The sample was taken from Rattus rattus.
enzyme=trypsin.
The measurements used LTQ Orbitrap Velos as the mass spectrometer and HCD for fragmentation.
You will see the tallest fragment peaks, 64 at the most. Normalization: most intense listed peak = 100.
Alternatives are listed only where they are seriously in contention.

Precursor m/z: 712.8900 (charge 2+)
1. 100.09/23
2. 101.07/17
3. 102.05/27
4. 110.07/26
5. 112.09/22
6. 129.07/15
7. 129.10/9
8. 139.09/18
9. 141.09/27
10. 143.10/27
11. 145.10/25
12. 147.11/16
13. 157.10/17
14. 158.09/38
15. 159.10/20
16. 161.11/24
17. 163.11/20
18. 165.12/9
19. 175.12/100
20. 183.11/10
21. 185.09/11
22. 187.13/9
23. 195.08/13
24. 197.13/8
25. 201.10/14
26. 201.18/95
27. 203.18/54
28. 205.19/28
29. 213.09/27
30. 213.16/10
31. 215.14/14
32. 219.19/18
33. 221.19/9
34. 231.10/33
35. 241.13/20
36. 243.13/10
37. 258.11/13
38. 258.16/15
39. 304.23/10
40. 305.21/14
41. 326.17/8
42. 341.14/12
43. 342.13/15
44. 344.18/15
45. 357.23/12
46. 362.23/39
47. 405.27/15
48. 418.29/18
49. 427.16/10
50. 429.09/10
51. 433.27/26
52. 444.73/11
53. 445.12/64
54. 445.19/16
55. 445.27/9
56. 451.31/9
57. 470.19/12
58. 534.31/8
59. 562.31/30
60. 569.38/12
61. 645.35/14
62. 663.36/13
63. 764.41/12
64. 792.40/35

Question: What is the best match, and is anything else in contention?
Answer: [+304.2054]-GAETELVVM[+15.9949]R
Match confidence: high, 99%
Close rivals: n/a

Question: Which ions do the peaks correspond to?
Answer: 102.05 [imm E], 112.09 [imm R-NH3], 158.09 [y1-NH3], 175.12 [y1], 258.16 [y2-CH4SO], 305.21 [whole tag], 326.17 [int(TEL-H2O)], 344.18 [int(TEL)], 357.23 [y3-CH4SO], 362.23 [b1], 405.27 [a2], 433.27 [b2], 534.31 [a3], 562.31 [b3], 569.38 [y5-CH4SO], 645.35 [b4-H2O], 663.36 [b4], 764.41 [a5], 792.40 [b5]

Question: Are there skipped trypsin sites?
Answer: None present.

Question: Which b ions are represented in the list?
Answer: b1, b2, b3, b4 and b5.

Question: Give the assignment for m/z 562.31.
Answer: The ion at m/z 562.31 is b3, corresponding to the first 3 residues (GAE), charge 1+.